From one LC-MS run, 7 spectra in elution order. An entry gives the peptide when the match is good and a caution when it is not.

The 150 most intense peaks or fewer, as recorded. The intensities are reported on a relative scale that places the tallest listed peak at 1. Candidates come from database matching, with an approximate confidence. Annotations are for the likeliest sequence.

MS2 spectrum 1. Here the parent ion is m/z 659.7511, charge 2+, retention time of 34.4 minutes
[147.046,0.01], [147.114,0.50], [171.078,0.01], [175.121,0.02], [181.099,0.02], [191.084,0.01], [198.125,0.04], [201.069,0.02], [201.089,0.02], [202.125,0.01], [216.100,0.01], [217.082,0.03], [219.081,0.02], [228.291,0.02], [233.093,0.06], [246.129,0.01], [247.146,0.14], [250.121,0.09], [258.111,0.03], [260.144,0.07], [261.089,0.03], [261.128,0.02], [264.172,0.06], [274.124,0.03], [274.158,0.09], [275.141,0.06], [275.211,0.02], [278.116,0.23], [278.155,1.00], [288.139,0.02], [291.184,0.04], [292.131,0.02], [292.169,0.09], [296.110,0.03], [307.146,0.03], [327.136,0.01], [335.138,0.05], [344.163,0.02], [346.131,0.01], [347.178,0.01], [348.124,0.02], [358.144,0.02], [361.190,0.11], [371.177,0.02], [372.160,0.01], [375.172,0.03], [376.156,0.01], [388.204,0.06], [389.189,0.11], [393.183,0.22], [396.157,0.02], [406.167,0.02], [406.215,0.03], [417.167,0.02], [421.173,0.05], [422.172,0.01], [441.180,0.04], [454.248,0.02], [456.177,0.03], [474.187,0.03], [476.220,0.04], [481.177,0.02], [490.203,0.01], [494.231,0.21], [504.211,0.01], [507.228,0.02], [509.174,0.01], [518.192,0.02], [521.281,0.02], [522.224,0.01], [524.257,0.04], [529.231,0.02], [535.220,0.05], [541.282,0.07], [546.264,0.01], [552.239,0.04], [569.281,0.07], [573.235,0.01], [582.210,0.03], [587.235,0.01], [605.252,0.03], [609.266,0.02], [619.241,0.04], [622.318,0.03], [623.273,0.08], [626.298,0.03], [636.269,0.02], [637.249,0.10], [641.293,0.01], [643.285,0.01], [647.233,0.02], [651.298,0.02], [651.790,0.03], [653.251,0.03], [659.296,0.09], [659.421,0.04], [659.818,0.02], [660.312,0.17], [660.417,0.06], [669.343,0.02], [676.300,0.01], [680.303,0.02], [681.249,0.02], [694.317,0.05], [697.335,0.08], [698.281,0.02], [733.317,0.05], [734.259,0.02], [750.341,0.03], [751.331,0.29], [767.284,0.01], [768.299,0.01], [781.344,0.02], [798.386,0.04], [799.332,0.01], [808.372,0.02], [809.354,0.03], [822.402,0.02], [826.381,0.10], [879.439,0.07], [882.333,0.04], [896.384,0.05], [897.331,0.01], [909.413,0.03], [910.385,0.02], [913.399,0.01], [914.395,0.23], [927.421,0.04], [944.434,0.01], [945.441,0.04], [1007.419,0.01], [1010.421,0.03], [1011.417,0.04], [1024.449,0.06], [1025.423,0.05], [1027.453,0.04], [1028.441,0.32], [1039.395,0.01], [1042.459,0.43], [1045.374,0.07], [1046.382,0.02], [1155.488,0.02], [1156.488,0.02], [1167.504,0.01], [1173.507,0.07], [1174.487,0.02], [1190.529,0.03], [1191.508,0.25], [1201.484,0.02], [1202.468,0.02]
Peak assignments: no ion series assigned
What it could be: no reliable match

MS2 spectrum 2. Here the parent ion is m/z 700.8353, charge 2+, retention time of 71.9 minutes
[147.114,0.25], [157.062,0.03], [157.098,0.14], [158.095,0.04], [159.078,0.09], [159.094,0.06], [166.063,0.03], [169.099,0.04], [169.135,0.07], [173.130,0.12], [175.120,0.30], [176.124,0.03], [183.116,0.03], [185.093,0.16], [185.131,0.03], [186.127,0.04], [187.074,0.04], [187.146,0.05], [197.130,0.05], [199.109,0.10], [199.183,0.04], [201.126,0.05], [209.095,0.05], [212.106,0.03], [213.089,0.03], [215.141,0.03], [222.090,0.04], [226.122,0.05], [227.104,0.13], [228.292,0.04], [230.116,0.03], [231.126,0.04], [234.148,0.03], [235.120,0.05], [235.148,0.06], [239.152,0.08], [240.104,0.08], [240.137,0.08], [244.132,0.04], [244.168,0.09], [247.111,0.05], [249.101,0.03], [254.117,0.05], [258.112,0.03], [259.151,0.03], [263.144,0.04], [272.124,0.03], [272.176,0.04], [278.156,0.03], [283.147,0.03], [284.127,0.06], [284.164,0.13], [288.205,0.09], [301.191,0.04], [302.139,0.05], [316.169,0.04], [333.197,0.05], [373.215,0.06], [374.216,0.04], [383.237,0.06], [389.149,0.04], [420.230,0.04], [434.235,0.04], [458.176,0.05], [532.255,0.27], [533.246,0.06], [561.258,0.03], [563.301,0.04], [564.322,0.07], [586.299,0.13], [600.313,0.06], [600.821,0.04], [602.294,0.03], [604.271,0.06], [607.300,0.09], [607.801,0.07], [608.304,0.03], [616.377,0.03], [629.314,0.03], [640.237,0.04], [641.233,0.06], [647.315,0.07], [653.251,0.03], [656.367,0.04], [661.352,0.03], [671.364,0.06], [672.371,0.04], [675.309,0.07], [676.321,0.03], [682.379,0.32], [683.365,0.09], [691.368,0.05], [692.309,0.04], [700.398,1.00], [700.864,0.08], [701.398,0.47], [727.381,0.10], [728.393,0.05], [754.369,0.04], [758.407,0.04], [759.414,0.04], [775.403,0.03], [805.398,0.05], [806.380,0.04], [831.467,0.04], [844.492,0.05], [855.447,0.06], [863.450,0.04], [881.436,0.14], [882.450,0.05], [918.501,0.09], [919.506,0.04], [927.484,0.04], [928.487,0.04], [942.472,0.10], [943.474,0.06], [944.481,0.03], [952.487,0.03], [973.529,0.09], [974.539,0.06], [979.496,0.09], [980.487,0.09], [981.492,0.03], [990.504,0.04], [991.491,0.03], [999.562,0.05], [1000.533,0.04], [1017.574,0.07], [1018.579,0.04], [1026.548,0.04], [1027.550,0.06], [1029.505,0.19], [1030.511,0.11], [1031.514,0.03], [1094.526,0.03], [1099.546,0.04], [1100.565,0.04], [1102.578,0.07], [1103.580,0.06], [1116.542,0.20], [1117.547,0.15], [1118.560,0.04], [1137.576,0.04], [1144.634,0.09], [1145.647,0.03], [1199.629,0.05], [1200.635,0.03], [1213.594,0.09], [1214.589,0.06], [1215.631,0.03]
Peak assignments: y1+ +R = 175.120, y2+ +I = 288.205, y4+ +FE = 564.322, y5+ +Y = 727.381, y6+ +Q = 855.447, y7+ +S = 942.472, y8+ +S = 1029.505, y9+ +S = 1116.542, y10+ +P = 1213.594, y10++ = 607.300, b2+ +GE = 187.074, b3+ +P = 284.127, y1-NH3+ = 158.095, a2+ = 159.078, internal PSS-H2O = 254.117, internal PSS = 272.124, y1+ isotope = 176.124, y10++ isotope = 607.801, y10++ 2nd isotope = 608.304, y7+ isotope = 943.474, y7+ 2nd isotope = 944.481, y8+ isotope = 1030.511, y8+ 2nd isotope = 1031.514, y9+ isotope = 1117.547, y9+ 2nd isotope = 1118.560, y10+ isotope = 1214.589
What it could be:
#1 GEPSSSQYFEIR via the M+1 peak - 0.99
PTMs: none
Backbone bonds with an ion: 9 of 11

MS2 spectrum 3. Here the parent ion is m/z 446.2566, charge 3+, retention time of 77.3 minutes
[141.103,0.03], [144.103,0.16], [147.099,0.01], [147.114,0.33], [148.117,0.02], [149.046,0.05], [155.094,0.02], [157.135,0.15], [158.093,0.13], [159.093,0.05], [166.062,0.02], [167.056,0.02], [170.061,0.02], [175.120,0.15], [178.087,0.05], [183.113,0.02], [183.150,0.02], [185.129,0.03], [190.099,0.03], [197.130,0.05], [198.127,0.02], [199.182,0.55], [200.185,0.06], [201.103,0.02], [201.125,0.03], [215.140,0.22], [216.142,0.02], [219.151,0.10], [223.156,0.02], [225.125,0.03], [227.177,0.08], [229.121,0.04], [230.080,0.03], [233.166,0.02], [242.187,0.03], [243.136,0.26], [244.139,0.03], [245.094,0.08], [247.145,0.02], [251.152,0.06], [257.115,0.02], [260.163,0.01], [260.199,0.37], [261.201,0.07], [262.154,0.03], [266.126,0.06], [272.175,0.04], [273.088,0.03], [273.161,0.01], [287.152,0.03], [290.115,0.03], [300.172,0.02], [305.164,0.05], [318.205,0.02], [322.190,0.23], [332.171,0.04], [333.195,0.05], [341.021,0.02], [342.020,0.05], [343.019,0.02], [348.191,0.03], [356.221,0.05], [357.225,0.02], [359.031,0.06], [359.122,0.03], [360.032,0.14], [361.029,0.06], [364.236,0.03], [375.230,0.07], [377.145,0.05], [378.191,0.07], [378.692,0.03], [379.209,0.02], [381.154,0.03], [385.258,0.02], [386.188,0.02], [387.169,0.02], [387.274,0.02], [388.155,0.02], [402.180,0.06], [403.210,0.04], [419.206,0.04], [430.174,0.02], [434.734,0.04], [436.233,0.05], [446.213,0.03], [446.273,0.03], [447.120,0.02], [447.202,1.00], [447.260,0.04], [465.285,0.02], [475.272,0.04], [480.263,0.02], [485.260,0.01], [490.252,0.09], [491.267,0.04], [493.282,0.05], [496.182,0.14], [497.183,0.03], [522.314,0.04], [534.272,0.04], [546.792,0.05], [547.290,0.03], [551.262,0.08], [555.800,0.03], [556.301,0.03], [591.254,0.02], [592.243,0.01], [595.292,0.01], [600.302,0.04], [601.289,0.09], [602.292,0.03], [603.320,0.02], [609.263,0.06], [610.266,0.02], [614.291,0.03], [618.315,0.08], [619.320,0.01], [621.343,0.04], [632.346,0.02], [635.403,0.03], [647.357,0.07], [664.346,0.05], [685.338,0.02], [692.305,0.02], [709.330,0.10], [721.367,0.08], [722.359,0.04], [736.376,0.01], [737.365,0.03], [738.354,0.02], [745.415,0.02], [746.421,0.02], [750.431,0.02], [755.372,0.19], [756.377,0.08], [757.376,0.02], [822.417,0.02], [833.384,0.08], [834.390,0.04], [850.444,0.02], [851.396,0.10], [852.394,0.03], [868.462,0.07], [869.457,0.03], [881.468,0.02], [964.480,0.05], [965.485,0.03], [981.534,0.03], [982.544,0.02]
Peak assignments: y1+ +K = 147.114, y2+ +L = 260.199, y3+ +D = 375.230, y4+ +N[+0.9840] = 490.252, y5+ +Q = 618.315, y6+ +H = 755.372, y6++ = 378.191, y7+ +I = 868.462, y7++ = 434.734, y8+ +L = 981.534, y9++ +E = 555.800, b2+ +LI = 227.177, b3+ +E = 356.221, y2-H2O+ = 242.187, y5-H2O+ = 600.302, y5-NH3+ = 601.289, y6-H2O+ = 737.365, y6-NH3+ = 738.354, y7-H2O+ = 850.444, y9-H2O++ = 546.792, a2+ = 199.182, internal QN[+0.9840]D = 359.122, internal LIH = 364.236, internal IHQ = 379.209, internal HQN[+0.9840] = 381.154, internal ELIH = 493.282, internal HQN[+0.9840]D = 496.182, y1+ isotope = 148.117, a2+ isotope = 200.185, y2+ isotope = 261.201, b3+ isotope = 357.225, y6++ isotope = 378.692, internal HQN[+0.9840]D isotope = 497.183, y9-H2O++ isotope = 547.290, y9++ isotope = 556.301, y5-NH3+ isotope = 602.292, y5+ isotope = 619.320, y6+ isotope = 756.377, y6+ 2nd isotope = 757.376, y7+ isotope = 869.457, y8+ isotope = 982.544
What it could be:
#1 LIELIHQN[+0.9840]DLK - 0.99
PTMs: deamidation on N8
Backbone bonds with an ion: 9 of 10
Taxon: Bombyx mori

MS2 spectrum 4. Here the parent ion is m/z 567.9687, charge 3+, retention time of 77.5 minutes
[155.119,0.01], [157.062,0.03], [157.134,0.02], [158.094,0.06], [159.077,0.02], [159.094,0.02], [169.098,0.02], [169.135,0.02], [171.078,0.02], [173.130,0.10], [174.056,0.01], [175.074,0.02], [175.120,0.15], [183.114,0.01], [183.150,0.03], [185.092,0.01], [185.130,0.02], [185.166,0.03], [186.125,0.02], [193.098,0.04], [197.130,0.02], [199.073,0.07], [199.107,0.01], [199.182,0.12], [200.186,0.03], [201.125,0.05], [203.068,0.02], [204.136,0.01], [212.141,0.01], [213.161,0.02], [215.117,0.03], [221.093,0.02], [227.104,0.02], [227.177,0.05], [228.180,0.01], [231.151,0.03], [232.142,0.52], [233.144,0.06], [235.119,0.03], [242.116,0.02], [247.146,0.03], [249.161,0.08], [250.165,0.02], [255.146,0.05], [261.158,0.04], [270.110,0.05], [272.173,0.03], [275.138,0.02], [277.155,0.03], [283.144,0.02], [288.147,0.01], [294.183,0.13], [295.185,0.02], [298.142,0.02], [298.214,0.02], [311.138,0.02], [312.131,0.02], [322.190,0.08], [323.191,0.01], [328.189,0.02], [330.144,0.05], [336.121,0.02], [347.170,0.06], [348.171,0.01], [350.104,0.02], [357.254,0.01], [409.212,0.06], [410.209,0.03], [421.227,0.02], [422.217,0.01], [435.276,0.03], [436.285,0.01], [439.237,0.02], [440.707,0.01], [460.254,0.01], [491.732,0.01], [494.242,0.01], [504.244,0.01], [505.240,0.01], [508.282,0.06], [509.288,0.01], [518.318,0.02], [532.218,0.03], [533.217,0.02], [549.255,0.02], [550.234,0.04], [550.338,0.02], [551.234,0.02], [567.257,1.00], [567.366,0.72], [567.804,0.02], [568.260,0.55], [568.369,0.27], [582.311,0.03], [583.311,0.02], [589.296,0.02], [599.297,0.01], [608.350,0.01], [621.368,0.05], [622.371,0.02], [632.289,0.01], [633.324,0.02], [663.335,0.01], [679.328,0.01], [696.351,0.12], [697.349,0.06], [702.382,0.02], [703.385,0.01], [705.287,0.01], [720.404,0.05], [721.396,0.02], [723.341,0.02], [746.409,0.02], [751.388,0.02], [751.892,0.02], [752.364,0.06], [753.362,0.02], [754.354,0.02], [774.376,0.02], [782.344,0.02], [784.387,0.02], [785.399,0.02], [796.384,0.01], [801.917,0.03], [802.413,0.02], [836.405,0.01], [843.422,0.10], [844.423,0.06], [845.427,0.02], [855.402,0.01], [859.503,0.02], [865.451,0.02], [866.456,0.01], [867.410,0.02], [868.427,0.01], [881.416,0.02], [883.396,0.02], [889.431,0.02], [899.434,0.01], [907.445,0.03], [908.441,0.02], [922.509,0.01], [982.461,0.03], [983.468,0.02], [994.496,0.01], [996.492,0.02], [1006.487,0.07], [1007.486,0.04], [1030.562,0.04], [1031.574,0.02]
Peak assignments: y2+ +FK = 294.183, y3+ +D = 409.212, y4+ +V = 508.282, y5+ +I = 621.368, y10+ = 1030.562, y12++ +GK = 608.350, y15++ +GND = 751.388, y16++ +T = 801.917, b2+ +VT = 201.125, b10+ = 883.396, b11+ +V = 982.461, b11++ = 491.732, y2-NH3+ = 277.155, y8-NH3+ = 859.503, b2-H2O+ = 183.114, b13-NH3++ = 589.296, b15-NH3++ = 696.351, a2+ = 173.130, a10+ = 855.402, internal KGN[-17.0265] = 283.144, internal GN[-17.0265]GV = 311.138, internal IVD = 328.189, y2+ isotope = 295.185, y4+ isotope = 509.288, y5+ isotope = 622.371, y15++ isotope = 751.892, y16++ isotope = 802.413, b11+ isotope = 983.468, y10+ isotope = 1031.574
What it could be:
#1 VTGNDGKGN[-17.0265]GVVIVDFK - 0.45
#2 VTGN[-17.0265]DGKGNGVVIVDFK - 0.10
#3 other - 0.45
Localization is not certain.

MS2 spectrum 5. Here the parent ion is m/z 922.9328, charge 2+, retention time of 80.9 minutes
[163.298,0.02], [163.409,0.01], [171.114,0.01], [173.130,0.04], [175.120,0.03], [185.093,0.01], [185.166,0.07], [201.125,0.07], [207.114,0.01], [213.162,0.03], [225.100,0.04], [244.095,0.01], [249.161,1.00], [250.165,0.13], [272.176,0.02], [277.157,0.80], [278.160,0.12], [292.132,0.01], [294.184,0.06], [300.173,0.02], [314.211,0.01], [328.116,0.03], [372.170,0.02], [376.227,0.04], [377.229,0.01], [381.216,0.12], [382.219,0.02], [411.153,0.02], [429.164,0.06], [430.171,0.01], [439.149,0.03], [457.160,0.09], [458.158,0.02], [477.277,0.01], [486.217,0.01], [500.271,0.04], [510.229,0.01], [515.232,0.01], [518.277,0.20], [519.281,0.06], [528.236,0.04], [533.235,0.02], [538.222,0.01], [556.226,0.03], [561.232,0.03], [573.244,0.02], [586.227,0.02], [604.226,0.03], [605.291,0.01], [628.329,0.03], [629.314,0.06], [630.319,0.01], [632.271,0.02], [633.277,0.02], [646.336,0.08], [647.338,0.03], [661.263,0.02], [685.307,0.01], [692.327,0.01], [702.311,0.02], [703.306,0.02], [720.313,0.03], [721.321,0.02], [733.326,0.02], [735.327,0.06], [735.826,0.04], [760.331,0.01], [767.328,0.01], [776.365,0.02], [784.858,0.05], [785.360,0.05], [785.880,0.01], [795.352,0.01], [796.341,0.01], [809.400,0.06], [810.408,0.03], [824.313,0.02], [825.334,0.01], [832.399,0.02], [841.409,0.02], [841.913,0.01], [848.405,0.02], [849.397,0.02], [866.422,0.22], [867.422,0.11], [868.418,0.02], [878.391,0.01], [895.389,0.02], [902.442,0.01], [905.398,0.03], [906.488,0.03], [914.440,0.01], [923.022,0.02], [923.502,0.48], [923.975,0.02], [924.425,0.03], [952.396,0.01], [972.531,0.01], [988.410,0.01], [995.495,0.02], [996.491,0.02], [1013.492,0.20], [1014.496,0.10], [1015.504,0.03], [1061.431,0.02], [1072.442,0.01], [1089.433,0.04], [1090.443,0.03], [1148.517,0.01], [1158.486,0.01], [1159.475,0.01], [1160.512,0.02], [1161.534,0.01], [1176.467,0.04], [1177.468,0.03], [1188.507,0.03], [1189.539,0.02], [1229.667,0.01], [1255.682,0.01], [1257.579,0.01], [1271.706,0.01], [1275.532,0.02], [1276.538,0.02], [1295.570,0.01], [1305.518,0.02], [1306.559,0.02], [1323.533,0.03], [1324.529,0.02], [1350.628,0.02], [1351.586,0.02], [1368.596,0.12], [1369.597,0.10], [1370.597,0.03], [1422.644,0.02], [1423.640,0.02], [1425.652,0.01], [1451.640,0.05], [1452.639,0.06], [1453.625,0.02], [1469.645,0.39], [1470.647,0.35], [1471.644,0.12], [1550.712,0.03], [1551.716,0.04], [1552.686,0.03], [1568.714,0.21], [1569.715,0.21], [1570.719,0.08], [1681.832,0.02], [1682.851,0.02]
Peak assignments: y2+ +FK = 294.184, y3+ +S = 381.216, y4+ +H = 518.277, y5+ +Q = 646.336, y6+ +Y = 809.400, y7+ +G = 866.422, y8+ +F = 1013.492, y11+ +N[-17.0265]EE = 1368.596, y12+ +T = 1469.645, y12++ = 735.327, y13+ +V = 1568.714, y13++ = 784.858, y14++ +L = 841.409, b2+ +YL = 277.157, b3+ +V = 376.227, b4+ +T = 477.277, y4-H2O+ = 500.271, y5-H2O+ = 628.329, y5-NH3+ = 629.314, y7-H2O+ = 848.405, y7-NH3+ = 849.397, y12-H2O+ = 1451.640, y13-H2O+ = 1550.712, y14-H2O++ = 832.399, a2+ = 249.161, internal VT-CO = 173.130, internal LV-CO = 185.166, internal VT = 201.125, internal LV = 213.162, internal HS = 225.100, internal YQ = 292.132, internal LVT = 314.211, internal TN[-17.0265]E = 328.116, internal HSF = 372.170, internal TN[-17.0265]EE = 457.160, internal GYQH = 486.217, a2+ isotope = 250.165, b2+ isotope = 278.160, b3+ isotope = 377.229, y3+ isotope = 382.219, y4+ isotope = 519.281, y5-NH3+ isotope = 630.319, y5+ isotope = 647.338, y12++ isotope = 735.826, y13++ isotope = 785.360, y6+ isotope = 810.408, y14++ isotope = 841.913, y7+ isotope = 867.422, y7+ 2nd isotope = 868.418, y8+ isotope = 1014.496, y8+ 2nd isotope = 1015.504, y11+ isotope = 1369.597, y11+ 2nd isotope = 1370.597, y12-H2O+ isotope = 1452.639, y12+ isotope = 1470.647, y12+ 2nd isotope = 1471.644, y13-H2O+ isotope = 1551.716, y13+ isotope = 1569.715, y13+ 2nd isotope = 1570.719
What it could be:
#1 YLVTN[-17.0265]EEFGYQHSFK - 0.70
#2 other - 0.30

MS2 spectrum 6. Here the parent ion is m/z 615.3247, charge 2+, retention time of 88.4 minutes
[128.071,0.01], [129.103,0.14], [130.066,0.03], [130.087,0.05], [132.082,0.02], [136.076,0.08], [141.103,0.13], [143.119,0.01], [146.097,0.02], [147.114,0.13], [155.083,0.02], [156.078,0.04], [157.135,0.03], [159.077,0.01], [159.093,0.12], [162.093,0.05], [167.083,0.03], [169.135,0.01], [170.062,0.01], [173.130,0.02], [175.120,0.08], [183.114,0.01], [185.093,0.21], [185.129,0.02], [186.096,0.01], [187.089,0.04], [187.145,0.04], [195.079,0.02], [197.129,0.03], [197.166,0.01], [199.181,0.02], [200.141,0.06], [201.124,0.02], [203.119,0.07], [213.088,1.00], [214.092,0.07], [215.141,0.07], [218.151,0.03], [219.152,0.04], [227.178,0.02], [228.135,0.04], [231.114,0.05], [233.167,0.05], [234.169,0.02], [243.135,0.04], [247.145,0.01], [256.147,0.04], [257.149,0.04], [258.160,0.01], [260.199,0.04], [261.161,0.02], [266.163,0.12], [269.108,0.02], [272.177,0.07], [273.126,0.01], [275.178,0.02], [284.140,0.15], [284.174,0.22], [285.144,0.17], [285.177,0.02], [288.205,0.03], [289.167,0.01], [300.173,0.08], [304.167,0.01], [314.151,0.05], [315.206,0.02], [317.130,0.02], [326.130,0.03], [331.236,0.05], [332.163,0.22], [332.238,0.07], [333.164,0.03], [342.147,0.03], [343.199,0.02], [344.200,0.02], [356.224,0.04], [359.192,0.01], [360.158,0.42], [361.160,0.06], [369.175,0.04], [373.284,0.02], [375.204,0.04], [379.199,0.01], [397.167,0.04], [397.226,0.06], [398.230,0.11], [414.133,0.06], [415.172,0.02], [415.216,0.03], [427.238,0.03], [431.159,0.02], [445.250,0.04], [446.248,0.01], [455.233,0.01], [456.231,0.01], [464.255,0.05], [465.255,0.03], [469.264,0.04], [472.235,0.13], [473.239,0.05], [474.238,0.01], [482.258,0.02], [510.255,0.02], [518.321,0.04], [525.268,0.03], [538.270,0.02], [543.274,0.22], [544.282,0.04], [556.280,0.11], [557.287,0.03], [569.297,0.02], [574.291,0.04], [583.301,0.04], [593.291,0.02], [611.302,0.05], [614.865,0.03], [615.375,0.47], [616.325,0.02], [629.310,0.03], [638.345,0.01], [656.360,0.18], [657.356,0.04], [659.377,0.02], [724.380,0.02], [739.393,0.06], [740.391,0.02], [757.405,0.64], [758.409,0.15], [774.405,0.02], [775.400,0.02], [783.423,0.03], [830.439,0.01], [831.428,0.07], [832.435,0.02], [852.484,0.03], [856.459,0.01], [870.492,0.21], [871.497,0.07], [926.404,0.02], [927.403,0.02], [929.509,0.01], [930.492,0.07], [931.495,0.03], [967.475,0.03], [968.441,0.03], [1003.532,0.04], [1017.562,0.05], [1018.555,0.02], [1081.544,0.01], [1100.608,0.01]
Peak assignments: y1+ +K = 147.114, y2+ +H = 284.174, y3+ +M = 415.216, y4+ +G = 472.235, y5+ +A = 543.274, y6+ +I = 656.360, y7+ +T = 757.405, y8+ +I = 870.492, y9+ +F = 1017.562, b2+ +[+26.0157]-EG = 213.088, b3+ +F = 360.158, b5+ +IT = 574.291, y1-H2O+ = 129.103, y1-NH3+ = 130.087, y2-H2O+ = 266.163, y7-H2O+ = 739.393, y8-H2O+ = 852.484, y8-NH3++ = 427.238, b2-H2O+ = 195.079, b3-H2O+ = 342.147, b4-H2O+ = 455.233, b5-H2O+ = 556.280, a1+ = 128.071, a2+ = 185.093, a3+ = 332.163, internal IA-CO = 157.135, internal IA = 185.129, internal IT-CO = 187.145, internal IT-H2O = 197.129, internal IT = 215.141, internal FI-CO = 233.167, internal FI = 261.161, internal MH = 269.108, internal GMH = 326.130, internal TIAG = 343.199, internal AGMH = 397.167, a2+ isotope = 186.096, b2+ isotope = 214.092, internal FI-CO isotope = 234.169, y2+ isotope = 285.177, a3+ isotope = 333.164, b3+ isotope = 361.160, y4+ isotope = 473.239, y4+ 2nd isotope = 474.238, y5+ isotope = 544.282, b5-H2O+ isotope = 557.287, y7-H2O+ isotope = 740.391, y7+ isotope = 758.409, y8+ isotope = 871.497
What it could be:
#1 [+26.0157]-EGFITIAGMHK - 0.90
PTMs: an acetaldehyde adduct on the N-terminus
Backbone bonds with an ion: 9 of 10
Taxon: Bombyx mori

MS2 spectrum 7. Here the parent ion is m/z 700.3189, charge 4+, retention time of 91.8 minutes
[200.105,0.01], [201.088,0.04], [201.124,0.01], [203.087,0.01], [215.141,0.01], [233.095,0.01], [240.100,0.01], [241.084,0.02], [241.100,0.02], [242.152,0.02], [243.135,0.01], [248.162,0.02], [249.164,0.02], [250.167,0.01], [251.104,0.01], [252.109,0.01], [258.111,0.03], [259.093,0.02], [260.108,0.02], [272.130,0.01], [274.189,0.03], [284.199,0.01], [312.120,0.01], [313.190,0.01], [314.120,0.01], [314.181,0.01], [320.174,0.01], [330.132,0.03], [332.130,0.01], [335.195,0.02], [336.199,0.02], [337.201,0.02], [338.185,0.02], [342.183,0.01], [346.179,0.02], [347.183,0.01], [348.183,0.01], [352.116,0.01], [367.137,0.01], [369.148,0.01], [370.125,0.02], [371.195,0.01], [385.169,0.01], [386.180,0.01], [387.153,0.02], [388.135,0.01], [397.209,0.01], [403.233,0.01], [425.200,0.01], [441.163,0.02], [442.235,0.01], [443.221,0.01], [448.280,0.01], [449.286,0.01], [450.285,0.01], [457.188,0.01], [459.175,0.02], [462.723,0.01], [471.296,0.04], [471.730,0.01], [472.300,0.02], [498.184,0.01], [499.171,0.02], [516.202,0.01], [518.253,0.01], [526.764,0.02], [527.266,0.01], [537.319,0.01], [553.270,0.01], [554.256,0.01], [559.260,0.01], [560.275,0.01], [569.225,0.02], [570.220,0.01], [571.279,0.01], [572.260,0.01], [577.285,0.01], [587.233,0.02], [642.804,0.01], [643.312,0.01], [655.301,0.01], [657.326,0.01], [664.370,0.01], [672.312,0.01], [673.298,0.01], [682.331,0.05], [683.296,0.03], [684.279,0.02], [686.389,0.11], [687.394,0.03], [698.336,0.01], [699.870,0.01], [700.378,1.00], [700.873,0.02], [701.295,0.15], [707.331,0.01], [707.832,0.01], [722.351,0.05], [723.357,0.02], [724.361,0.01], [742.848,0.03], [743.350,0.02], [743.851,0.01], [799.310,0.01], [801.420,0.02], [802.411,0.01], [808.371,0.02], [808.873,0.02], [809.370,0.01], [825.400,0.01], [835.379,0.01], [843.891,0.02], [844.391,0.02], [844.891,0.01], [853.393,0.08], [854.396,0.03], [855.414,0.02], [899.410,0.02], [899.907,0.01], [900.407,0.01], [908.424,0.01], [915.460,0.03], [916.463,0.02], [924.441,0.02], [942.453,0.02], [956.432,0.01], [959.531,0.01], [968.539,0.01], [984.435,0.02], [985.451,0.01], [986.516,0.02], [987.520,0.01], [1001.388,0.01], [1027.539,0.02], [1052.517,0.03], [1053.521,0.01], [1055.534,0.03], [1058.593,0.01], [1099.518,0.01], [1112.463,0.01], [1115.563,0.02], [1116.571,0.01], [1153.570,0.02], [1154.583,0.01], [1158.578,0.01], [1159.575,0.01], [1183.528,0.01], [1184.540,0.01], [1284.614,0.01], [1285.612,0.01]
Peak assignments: y2+ +VR = 274.189, y3+ +E = 403.233, y6+ +PSV = 686.389, y7+ +D = 801.420, y8+ +N = 915.460, y9+ +H = 1052.517, y9++ = 526.764, y10+ +T = 1153.570, y10++ = 577.285, y11+ +M = 1284.614, y11++ = 642.804, y12++ +E = 707.331, y13++ +A = 742.848, y14++ +M = 808.371, y15++ +A = 843.891, b2+ +IS = 201.124, b3+ +H = 338.185, b7+ = 722.351, b8+ +M = 853.393, b9+ +M = 984.435, b11+ +QA = 1183.528, y9-NH3++ = 518.253, y16-NH3++ = 899.410, b3-H2O+ = 320.174, b8-H2O+ = 835.379, a8+ = 825.400, internal MAE-H2O = 314.120, internal MAE = 332.130, internal HND = 367.137, y9++ isotope = 527.266, y6+ isotope = 687.394, y12++ isotope = 707.832, b7+ isotope = 723.357, b7+ 2nd isotope = 724.361, y13++ isotope = 743.350, y13++ 2nd isotope = 743.851, y14++ isotope = 808.873, y14++ 2nd isotope = 809.370, y15++ isotope = 844.391, y15++ 2nd isotope = 844.891, b8+ isotope = 854.396, y16-NH3++ isotope = 899.907, y16-NH3++ 2nd isotope = 900.407, y8+ isotope = 916.463, y9+ isotope = 1053.521, y10+ isotope = 1154.583, b11+ isotope = 1184.540, y11+ isotope = 1285.612
What it could be:
#1 ISHPTGEMMQAMAEMTHNDPSVEVR - 0.99
PTMs: none
Backbone bonds with an ion: 17 of 24
Peptide ends: one end was not made by the enzyme

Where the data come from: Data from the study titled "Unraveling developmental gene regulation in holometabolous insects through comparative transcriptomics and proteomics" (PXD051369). Sample origin: Bombyx mori. Experimental condition: material: whole animal; time: egg, freshly laid (white); stage: egg. The proteins underwent trypsin digestion. Acquisition details: instrument Orbitrap Exploris 480, fragmentation HCD.